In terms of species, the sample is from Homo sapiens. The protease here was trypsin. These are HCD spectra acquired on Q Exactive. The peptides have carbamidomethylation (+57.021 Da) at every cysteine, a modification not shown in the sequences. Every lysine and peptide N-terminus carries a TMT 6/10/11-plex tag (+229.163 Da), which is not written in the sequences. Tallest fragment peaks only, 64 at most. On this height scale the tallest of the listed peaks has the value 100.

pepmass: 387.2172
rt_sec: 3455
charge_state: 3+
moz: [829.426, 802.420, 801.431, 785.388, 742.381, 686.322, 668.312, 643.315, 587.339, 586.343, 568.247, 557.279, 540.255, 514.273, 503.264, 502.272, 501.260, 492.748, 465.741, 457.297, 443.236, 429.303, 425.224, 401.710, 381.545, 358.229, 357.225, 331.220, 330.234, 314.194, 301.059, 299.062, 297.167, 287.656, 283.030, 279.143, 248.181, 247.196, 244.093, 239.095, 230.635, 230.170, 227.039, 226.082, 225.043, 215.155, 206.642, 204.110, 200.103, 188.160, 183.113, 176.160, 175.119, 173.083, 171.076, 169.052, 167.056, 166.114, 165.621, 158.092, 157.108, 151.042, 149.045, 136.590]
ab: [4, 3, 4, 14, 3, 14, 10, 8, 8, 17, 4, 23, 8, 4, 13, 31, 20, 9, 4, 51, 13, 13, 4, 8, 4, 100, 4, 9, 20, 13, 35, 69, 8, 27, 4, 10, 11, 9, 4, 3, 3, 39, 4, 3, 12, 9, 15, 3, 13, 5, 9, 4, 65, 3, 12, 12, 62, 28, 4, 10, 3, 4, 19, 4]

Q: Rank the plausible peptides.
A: QVENERR
Conf.: high, 99%

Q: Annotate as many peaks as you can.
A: y(1)-18 = 157.108, y(1)-17 = 158.092, y(2)^2 = 166.114, y(1) = 175.119, EN-18 internal = 226.082, whole tag = 230.170, y(3)^2 = 230.635, EN internal = 244.093, y(4)-17^2 = 279.143, y(4)^2 = 287.656, y(2)-17 = 314.194, a(1) = 330.234, y(2) = 331.220, b(1) = 358.229, p-17^3 = 381.545, y(6)^2 = 401.710, a(2) = 429.303, y(3)-17 = 443.236, b(2) = 457.297, y(4)-17 = 557.279, b(3) = 586.343, y(5)-17 = 686.322, y(6)-17 = 785.388, a(5) = 801.431, y(6) = 802.420, b(5) = 829.426

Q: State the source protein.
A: Pinin (PNN, Q9H307), residues 187 to 193.

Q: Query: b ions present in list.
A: b1, b2, b3 and b5.

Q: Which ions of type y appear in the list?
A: y1, y2, y3, y4 and y6.